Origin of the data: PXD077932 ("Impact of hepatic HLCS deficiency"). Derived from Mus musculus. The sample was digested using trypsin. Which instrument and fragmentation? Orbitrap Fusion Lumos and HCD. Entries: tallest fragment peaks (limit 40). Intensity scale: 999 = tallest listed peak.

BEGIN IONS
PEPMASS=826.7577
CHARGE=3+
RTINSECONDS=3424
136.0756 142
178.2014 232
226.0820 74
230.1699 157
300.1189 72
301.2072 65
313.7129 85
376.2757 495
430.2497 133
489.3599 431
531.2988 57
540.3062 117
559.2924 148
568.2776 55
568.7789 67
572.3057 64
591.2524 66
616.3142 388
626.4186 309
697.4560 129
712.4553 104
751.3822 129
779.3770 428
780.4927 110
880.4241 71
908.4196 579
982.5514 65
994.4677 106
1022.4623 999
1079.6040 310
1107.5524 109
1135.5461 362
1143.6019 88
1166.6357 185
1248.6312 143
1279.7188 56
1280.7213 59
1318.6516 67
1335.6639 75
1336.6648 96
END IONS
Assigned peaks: y1+ = 376.2757, y2+ = 489.3599, y3+ = 626.4186, y3++ = 313.7129, y4+ = 697.4560, y8+ = 1143.6019, y8++ = 572.3057, b1+ = 301.2072, b2+ = 430.2497, b3+ = 559.2924, b4+ = 616.3142, b5+ = 779.3770, b6+ = 908.4196, b7+ = 1022.4623, b8+ = 1135.5461, b9+ = 1248.6312, b10+ = 1335.6639, y5-CH4SO+ = 780.4927, y7-CH4SO+ = 982.5514, y8-CH4SO+ = 1079.6040, y8-CH4SO++ = 540.3062, y9-CH4SO+ = 1166.6357, y10-CH4SO+ = 1279.7188, a3+ = 531.2988, a5+ = 751.3822, a6+ = 880.4241, a7+ = 994.4677, a8+ = 1107.5524, int(PSD) = 300.1189, Imm-Y = 136.0756, tag ion = 230.1699, y10-CH4SO+ isotope = 1280.7213, b10+ isotope = 1336.6648
Suggested sequence: (tmt)-AEEGYENLLSPSDM(ox)AHIK(tmt)
Estimated confidence: near certain, 99%
Also possible: none close
Chemical formula: C102[13C]8H174N24[15N]2O36S; Theoretical neutral mass: 2477.2514 Da; Organism: Mus musculus